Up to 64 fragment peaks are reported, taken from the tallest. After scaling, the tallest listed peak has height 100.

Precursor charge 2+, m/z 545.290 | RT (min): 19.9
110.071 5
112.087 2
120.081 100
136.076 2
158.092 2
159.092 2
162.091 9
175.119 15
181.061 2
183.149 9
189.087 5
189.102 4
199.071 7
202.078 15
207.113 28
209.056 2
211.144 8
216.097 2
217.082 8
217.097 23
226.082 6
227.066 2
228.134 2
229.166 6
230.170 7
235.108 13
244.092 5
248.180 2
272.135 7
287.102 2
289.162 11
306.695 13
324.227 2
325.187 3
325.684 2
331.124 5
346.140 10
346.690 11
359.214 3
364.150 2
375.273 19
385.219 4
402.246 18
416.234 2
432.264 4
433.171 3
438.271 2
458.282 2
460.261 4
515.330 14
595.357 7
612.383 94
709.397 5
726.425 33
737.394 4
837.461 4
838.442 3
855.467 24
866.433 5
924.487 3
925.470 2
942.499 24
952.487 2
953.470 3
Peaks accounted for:
112.087,R-NH3 immonium
120.081,F immonium
158.092,y1-NH3
175.119,y1
183.149,internal-PI-CO
189.087,internal-SE-CO
199.071,internal-SE-H2O
207.113,a2
211.144,internal-PI
216.097,internal-EN-CO
217.082,internal-SE
217.097,b2-H2O
226.082,internal-EN-H2O
228.134,internal-IN
235.108,b2
244.092,internal-EN
272.135,y2-NH3
289.162,y2
306.695,y5²⁺
324.227,internal-PII
325.187,internal-NPI
331.124,internal-SEN
346.140,b3-H2O
364.150,b3
385.219,y3-NH3
402.246,y3
438.271,internal-NPII
515.330,y4
595.357,y5-NH3
612.383,y5
709.397,y6-NH3
726.425,y6
837.461,y7-H2O
838.442,y7-NH3
855.467,y7
924.487,y8-H2O
925.470,y8-NH3
942.499,y8
Proposed peptides:
1. FSENPIINR - 99%
Modifications: none; Calculated mass: 1088.5615 Da; Intensity explained: 81%; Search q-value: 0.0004

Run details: The sample was taken from Chryseobacterium sp. P567. Sample conditions: strain: WX1; material: cells; time: 24 h; medium: doxycycline degradation medium. Proteins were proteolysed with trypsin. Peptides were fragmented with HCD and the spectra were recorded on Orbitrap Exploris 480.